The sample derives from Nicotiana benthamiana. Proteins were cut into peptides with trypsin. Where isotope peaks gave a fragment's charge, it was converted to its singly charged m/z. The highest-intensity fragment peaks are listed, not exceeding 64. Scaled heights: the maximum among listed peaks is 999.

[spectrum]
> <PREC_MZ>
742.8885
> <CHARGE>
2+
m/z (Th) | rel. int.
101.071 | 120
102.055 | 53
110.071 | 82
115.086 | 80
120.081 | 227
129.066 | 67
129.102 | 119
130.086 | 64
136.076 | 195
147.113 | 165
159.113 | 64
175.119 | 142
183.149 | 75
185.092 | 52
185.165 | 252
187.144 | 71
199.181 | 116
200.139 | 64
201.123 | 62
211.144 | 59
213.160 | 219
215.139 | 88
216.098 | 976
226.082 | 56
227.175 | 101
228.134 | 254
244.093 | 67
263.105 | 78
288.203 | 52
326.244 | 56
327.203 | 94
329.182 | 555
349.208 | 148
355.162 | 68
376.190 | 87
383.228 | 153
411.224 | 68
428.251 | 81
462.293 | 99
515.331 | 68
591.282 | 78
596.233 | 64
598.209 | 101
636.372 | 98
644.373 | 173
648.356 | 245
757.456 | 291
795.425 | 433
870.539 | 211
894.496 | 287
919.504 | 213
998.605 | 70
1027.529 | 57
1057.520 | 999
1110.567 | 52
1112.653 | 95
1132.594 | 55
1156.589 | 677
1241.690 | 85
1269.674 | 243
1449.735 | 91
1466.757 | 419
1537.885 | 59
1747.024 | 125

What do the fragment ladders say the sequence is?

The uncharged mass of the precursor at m/z 742.8885 (2+) is 1483.762 Da.

Starting from water plus a proton (19.018), the y series reads from the C-terminus:
y1 147.113: +128.095 = K
y3 349.208: +202.095 = a gap that fits A + M, or T + T (order open)
y4 462.293: +113.085 = L/I
y ion 648.356: +186.063 = a gap that fits W, or A + D, or E + G (order open)
y ion 795.425: +147.069 = F
y ion 894.496: +99.071 = V
y ion 1057.520: +163.024 = M(+31.99)
y ion 1156.589: +99.069 = V
y ion 1269.674: +113.085 = L/I
Gap between the last y ion and the whole peptide (MH+): 215.10 = a gap that fits N + T, or Q + S (order open)

The b series is read from the N-terminus and starts from a proton (1.007):
b2 216.098: +215.091 = a gap that fits N + T, or Q + S (order open)
b3 329.182: +113.084 = L/I
b4 428.251: +99.069 = V
b5 591.282: +163.031 = M(+31.99)

Partial sequence: <215.091>LVM(+31.99)VF<186.063>L<202.095>K. L stands for leucine or isoleucine, which have the same mass.

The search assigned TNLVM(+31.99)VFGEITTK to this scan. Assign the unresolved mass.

Gap 215.091 -> TN (215.091)
Gap 186.063 -> GE (186.064)
Gap 202.095 -> TT (202.095)
Whole peptide: calculated 1483.759 Da, measured 1483.762.

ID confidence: highly likely, 90%
Assignments: imm E = 102.055, imm F = 120.081, y1-H2O+ = 129.102, y1-NH3+ = 130.086, y1+ = 147.113, LV-CO internal = 185.165, IT-CO internal = 187.144, NL-CO internal = 200.139, LV internal = 213.160, IT internal = 215.139, b2+ = 216.098, NL internal = 228.134, VM(+31.99) internal = 263.105, NLV internal = 327.203, b3+ = 329.182, y3+ = 349.208, LVM(+31.99) internal = 376.190, b4-NH3+ = 411.224, b4+ = 428.251, y4+ = 462.293, b5+ = 591.282, y6+ = 648.356, y7+ = 795.425, y8+ = 894.496, y9+ = 1057.520, y10+ = 1156.589, y11+ = 1269.674